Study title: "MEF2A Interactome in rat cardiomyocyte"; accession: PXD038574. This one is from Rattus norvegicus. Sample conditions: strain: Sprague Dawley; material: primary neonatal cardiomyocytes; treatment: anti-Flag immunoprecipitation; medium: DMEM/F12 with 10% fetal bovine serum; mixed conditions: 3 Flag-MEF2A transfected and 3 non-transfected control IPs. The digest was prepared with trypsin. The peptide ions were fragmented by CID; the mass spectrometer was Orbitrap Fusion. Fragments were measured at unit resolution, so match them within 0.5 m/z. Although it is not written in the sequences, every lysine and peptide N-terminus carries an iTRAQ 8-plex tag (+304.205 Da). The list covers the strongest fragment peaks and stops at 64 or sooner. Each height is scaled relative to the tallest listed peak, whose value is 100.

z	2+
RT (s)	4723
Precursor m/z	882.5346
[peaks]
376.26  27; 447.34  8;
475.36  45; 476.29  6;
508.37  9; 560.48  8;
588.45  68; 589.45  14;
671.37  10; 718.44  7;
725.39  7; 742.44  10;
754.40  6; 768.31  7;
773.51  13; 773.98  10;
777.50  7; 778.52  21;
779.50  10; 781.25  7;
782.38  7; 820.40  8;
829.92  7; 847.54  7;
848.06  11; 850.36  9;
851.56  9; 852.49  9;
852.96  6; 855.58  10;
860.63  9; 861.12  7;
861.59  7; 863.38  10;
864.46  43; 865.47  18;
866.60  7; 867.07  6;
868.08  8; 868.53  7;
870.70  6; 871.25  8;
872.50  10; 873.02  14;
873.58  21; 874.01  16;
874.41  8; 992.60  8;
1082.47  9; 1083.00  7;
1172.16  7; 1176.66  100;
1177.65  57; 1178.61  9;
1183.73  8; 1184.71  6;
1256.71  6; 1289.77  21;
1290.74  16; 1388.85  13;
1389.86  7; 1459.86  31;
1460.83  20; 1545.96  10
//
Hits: {"AVIPSHLAYGK": "confident, 99%"}
Calculated mass: 1763.0555 Da
Error: -0.5 ppm
Interpreted peaks: 376.26 [b1], 447.34 [a2], 475.36 [b2], 476.29 [b2 iso1], 508.37 [y2], 560.48 [a3], 588.45 [b3], 589.45 [b3 iso1], 671.37 [y3], 725.39 [y4-NH3], 742.44 [y4], 754.40 [b5-H2O], 855.58 [y5], 873.58 [precursor-H2O²⁺], 992.60 [y6], 1176.66 [y8], 1177.65 [y8 iso1], 1256.71 [b9], 1289.77 [y9], 1290.74 [y9 iso1], 1388.85 [y10], 1389.86 [y10 iso1]